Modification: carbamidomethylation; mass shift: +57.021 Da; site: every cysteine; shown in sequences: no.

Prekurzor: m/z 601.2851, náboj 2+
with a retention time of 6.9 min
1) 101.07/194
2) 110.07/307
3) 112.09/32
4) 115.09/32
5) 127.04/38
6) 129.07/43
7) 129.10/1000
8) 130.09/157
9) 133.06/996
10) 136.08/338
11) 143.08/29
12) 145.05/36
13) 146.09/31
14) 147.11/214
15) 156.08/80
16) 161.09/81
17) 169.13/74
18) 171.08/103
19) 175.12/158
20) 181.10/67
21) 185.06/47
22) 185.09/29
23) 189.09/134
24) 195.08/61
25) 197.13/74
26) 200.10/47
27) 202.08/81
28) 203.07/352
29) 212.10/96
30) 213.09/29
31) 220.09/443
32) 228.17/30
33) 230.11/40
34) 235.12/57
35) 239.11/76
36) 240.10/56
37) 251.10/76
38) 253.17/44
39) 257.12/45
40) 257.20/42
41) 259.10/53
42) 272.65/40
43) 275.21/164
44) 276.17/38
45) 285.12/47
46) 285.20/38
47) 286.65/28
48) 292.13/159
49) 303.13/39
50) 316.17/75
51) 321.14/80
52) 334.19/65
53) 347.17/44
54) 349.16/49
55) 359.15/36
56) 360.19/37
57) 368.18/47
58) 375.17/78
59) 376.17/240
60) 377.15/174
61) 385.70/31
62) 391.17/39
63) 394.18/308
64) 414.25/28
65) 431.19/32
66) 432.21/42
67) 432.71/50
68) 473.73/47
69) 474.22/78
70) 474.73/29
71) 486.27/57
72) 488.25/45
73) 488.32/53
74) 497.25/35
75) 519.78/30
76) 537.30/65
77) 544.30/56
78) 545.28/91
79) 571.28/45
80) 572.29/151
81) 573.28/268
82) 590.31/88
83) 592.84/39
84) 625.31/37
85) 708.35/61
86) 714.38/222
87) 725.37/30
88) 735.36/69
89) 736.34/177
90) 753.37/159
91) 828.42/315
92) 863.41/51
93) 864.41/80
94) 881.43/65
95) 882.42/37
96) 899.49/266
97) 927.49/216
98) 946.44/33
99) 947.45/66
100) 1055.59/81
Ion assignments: a1 101.07 | imm(H) 110.07 | y1 133.06 | imm(Y) 136.08 | internal TS-CO 161.09 | internal PV-CO 169.13 | internal TS-H2O 171.08 | internal TS 189.09 | internal PV 197.13 | y2-H2O 202.08 | y2-NH3 203.07 | internal QT-H2O 212.10 | y2 220.09 | internal QT 230.11 | internal HP 235.12 | b2-H2O 239.11 | b2-NH3 240.10 | b2 257.12 | b5-H2O++ 286.65 | internal YQ 292.13 | y3-H2O 303.13 | y3 321.14 | internal HPV 334.19 | internal PVY 360.19 | b6-H2O++ 368.18 | b3-H2O 376.17 | b3-NH3 377.15 | b3 394.18 | y4-H2O 431.19 | b7-H2O++ 432.21 | b7-NH3++ 432.71 | internal PVYQ 488.25 | internal HPVY 497.25 | b5-H2O 572.29 | b5-NH3 573.28 | b5 590.31 | a6 725.37 | b6-H2O 735.36 | b6-NH3 736.34 | b6 753.37 | b7-H2O 863.41 | b7-NH3 864.41 | b7 881.43
Top hit: QQHPVYQTSN (confidence 0.99)
Modifications: none | Elemental formula: C51H76N16O18 | Monoisotopic mass: 1200.5523 Da | Explained intensity: 55% | Bonds covered: 7 of 9 | Source protein: Uncharacterized protein (CHLRE_12g485000v5, A8JHR6) | Location: 408-417 | Protein's organism: Chlamydomonas reinhardtii | Measured neutral mass: 1200.556 Da | Residues whose order the peaks leave open: P4-V5

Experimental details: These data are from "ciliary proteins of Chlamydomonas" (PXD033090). Sample species: Chlamydomonas reinhardtii. The sample: strain: 21gr (CC-1690, mt+); genotype: wild type; material: cilia. The enzyme used for digestion was trypsin. MS instrument: Q Exactive HF | fragmentation: HCD.